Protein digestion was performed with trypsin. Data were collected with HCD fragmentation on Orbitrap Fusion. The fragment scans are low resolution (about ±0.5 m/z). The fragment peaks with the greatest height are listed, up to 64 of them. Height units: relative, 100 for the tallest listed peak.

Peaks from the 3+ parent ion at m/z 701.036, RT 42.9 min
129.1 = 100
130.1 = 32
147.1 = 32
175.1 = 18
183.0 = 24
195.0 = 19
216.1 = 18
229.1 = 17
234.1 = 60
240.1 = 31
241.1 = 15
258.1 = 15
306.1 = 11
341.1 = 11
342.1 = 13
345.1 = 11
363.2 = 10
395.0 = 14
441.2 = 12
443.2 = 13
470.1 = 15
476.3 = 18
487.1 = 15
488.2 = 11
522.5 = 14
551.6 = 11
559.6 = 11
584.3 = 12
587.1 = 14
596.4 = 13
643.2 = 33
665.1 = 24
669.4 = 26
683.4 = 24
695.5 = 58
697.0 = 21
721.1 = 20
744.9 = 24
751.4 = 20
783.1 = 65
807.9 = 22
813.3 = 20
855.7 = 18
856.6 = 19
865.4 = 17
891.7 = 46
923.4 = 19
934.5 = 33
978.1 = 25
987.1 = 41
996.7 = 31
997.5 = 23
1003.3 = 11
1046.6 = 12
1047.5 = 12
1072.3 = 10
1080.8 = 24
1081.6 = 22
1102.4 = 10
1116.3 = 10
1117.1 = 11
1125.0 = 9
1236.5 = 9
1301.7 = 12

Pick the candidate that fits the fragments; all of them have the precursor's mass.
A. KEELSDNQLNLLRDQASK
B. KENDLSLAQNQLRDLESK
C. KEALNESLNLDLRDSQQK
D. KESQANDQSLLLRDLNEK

Chosen: B (KENDLSLAQNQLRDLESK).

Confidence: 99%
Assignments: y1-18 (129.1), y1 (147.1), y2-18 (216.1), y2 (234.1), b2-18 (240.1), b2 (258.1), y3-18 (345.1), y3 (363.2), b4-17 (470.1), y4 (476.3), b4 (487.1), y13(2+) (751.4), y14(2+) (807.9), y15-18(2+) (856.6), y15(2+) (865.4), b16(2+) (934.5), b17(2+) or y17-18(2+) (978.1), y17(2+) (987.1), y9 (1102.4), y11 (1301.7)